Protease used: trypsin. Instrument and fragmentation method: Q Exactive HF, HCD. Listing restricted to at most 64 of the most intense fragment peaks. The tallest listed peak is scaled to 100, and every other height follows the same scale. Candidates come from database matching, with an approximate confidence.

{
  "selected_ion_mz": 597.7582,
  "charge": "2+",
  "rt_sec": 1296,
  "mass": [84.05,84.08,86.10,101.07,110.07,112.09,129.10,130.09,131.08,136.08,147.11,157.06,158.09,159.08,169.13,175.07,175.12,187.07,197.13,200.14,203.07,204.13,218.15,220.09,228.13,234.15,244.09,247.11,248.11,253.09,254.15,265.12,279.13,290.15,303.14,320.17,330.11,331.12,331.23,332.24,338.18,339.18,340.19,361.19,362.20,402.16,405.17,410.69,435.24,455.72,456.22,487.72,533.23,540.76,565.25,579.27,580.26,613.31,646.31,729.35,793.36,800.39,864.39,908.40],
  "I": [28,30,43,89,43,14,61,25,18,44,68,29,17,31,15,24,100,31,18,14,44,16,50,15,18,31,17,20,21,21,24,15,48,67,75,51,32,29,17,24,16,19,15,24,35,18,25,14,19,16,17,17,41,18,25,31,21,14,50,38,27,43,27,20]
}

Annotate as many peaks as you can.
Q-17 immonium = 84.05, L/I immonium = 86.10, Q immonium = 101.07, R-17 immonium = 112.09, y1-17 = 158.09, a2 = 175.07, y1 = 175.12, b2 = 203.07, y2 = 290.15, b3 = 331.12, b4 = 402.16, y3 = 405.17, y8-18^2 = 487.72, y4 = 533.23, y5 = 646.31, y6-64 = 729.35, y6 = 793.36, y7-64 = 800.39, y7 = 864.39

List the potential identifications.
  SDQAM[+15.9949]LQDDR [very strong]

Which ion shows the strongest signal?
m/z 175.12 is y1: the last residue (R), charge 1+.